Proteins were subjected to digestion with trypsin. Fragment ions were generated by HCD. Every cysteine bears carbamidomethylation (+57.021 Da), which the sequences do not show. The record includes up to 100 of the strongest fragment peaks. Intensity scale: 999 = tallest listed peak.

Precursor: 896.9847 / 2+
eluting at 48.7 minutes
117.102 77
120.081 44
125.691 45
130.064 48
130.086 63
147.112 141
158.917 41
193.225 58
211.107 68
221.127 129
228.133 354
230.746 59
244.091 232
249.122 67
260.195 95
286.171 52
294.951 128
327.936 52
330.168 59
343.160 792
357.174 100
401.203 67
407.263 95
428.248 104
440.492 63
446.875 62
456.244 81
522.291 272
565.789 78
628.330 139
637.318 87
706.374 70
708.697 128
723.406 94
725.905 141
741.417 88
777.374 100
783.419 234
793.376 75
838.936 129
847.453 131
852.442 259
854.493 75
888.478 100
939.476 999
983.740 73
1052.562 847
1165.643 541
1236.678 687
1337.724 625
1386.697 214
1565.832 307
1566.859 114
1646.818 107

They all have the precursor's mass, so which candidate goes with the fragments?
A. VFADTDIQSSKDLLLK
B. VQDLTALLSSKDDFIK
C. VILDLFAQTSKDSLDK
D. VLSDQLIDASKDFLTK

Option B, VQDLTALLSSKDDFIK.

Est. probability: 0.99
Peak annotations: 120.08 [F immonium], 130.09 [y1-NH3], 147.11 [y1], 211.11 [b2-NH3], 228.13 [b2], 244.09 [int. QD], 260.20 [y2], 330.17 [int. DLT], 343.16 [b3], 357.17 [int. QDL], 401.20 [int. DLTA], 407.26 [y3], 428.25 [a4], 456.24 [b4], 522.29 [y4], 628.33 [b6], 637.32 [y5], 723.41 [b7-H2O], 725.91 [y13++], 741.42 [b7], 783.42 [y14++], 838.94 [y15-NH3++], 847.45 [y15++], 852.44 [y7], 854.49 [b8], 888.48 [precursor-NH3++], 939.48 [y8], 1052.56 [y9], 1165.64 [y10], 1236.68 [y11], 1337.72 [y12], 1386.70 [b13], 1565.83 [y14]